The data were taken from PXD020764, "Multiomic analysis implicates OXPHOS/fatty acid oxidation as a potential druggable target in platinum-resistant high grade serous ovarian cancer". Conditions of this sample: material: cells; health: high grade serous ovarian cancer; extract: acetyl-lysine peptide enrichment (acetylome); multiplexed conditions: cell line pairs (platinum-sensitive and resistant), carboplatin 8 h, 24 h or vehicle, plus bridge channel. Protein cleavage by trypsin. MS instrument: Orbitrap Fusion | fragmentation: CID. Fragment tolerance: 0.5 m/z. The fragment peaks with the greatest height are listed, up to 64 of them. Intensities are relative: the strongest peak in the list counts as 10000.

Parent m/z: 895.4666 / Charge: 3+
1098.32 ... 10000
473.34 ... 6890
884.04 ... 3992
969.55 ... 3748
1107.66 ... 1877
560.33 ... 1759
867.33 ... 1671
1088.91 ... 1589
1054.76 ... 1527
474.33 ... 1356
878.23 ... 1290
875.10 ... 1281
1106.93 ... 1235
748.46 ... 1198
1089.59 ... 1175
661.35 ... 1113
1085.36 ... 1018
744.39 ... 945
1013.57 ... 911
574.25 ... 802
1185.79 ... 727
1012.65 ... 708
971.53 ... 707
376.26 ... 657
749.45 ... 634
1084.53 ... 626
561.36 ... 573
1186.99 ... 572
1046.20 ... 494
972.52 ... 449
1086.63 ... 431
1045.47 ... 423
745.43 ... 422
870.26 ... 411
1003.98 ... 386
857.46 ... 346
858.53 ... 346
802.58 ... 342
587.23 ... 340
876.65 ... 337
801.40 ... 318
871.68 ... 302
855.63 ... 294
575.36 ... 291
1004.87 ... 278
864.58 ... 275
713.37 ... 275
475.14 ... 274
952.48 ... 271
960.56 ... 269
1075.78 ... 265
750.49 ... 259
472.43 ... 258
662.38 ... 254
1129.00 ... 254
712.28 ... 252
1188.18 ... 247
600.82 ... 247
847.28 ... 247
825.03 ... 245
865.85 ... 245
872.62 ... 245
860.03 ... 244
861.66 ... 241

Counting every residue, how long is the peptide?
Peptide length = 21 residues.

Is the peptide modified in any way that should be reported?
Yes. Modification entry: a TMT 6/10/11-plex tag on the N-terminus, carbamidomethylation on C1, acetylation on K4 and a TMT 6/10/11-plex tag on K21.

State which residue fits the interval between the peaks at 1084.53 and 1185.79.
The gap is 101.26, which matches threonine (T), residue mass 101.05.

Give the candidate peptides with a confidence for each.
(tmt)-C(cam)AIK(ac)GGLLTSEEDSGFSTSPK(tmt)
Reliability: 99%
Could also be: -

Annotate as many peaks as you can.
376.26 y1, 473.34 y2, 474.33 y2 isotope, 560.33 y3, 561.36 y3 isotope, 574.25 b3, 575.36 b3 isotope, 661.35 y4, 662.38 y4 isotope, 744.39 b4, 745.43 b4 isotope, 748.46 y5, 749.45 y5 isotope, 801.40 b5, 857.46 y14++, 867.33 b14++, 952.48 y7, 971.53 b7, 972.52 b7 isotope, 1012.65 b17++, 1084.53 b8, 1106.93 b19++, 1185.79 b9

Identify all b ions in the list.
b3, b4, b5, b7, b8, b9, b14, b17 and b19.

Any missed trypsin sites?
No missed sites.